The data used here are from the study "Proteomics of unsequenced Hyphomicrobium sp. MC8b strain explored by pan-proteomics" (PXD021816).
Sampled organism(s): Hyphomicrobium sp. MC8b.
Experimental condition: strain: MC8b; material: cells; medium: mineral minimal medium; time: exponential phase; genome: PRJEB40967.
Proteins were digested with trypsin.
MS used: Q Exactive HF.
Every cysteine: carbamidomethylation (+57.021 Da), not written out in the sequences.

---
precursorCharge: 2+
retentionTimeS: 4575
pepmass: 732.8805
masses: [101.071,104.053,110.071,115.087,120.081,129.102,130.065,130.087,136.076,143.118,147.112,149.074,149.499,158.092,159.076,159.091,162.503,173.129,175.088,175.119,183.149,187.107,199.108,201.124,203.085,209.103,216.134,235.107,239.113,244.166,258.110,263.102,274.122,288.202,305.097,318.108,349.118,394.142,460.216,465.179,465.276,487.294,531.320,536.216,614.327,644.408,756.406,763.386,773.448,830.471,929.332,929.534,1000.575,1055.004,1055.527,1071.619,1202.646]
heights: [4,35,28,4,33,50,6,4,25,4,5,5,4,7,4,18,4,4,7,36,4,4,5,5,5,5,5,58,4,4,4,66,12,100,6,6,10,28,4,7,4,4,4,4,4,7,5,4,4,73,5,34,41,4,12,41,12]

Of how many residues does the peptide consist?
13 amino acid residues.

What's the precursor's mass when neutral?
Applying (m/z − 1.00728) × 2 yields 1463.746 Da.

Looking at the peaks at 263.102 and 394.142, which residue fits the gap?
Gap 131.040: methionine (M), residue mass 131.040.

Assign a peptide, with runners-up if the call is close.
DFMAAVGEIKDLR
Confidence: 0.99
Other contenders: nothing close

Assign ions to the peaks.
104.053 M immonium, 120.081 F immonium, 158.092 y1-NH3, 175.088 internal MA-CO, 175.119 y1, 203.085 internal MA, 235.107 a2, 263.102 b2, 274.122 internal MAA, 288.202 y2, 394.142 b3, 465.179 b4, 465.276 y8++, 531.320 y4, 536.216 b5, 644.408 y5, 773.448 y6, 830.471 y7, 929.534 y8, 1000.575 y9, 1071.619 y10, 1202.646 y11

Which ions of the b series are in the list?
b2, b3, b4 and b5.

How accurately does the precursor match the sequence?
Theoretical m/z 732.8794; mass error +1.5 ppm.

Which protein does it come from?
DNA topoisomerase 1 (topA, A0A1I7N176, Hyphomicrobium facile), residues 577 to 589.

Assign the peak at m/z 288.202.
For m/z 288.202, the assignment is y2: the last 2 residues (LR), charge 1+.